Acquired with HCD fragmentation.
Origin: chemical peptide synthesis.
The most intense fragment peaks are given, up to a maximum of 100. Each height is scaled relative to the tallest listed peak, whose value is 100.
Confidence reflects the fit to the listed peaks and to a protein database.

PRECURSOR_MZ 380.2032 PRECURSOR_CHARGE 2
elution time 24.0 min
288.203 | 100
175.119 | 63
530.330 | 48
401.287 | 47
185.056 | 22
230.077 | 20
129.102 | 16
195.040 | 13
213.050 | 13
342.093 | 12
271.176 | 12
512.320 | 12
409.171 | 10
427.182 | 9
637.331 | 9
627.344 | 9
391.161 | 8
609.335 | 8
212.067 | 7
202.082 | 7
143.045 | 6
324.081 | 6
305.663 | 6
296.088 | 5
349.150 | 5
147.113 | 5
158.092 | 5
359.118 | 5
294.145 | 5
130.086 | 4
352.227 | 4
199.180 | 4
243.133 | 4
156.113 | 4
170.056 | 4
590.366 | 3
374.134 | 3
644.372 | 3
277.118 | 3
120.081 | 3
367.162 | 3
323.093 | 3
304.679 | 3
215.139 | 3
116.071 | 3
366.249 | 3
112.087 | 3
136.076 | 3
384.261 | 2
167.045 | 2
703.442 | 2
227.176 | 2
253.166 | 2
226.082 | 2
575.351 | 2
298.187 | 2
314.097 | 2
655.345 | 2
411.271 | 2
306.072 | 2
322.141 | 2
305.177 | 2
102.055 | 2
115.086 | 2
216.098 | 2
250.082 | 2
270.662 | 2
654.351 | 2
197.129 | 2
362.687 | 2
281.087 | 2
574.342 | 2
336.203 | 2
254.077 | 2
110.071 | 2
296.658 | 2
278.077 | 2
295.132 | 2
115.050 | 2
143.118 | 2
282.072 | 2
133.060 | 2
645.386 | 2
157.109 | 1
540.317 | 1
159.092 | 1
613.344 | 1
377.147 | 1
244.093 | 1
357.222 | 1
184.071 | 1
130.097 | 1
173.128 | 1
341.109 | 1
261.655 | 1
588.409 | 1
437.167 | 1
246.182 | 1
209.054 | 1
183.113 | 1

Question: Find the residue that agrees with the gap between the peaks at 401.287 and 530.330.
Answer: Taking the difference yields 129.043, in agreement with glutamate (E), residue mass 129.043.

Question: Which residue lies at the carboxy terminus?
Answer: R (arginine).

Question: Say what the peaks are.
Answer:
175.119  y1
288.203  y2
401.287  y3
530.330  y4
644.372  y5
230.077  b2
359.118  b3
157.109  y1-H2O
158.092  y1-NH3
271.176  y2-NH3
384.261  y3-NH3
512.320  y4-H2O
627.344  y5-NH3
212.067  b2-H2O
213.050  b2-NH3
341.109  b3-H2O
342.093  b3-NH3
202.082  a2
199.180  int LI-CO
215.139  int EL-CO
216.098  int NE-CO
226.082  int NE-H2O
227.176  int LI
243.133  int EL
244.093  int NE
102.055  imm E
112.087  imm R-NH3

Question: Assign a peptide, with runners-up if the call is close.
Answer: DNELIR (99%)

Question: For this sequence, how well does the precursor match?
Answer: That is an error of -0.6 ppm, since the calculated m/z is 380.2034.

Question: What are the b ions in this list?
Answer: b2 and b3.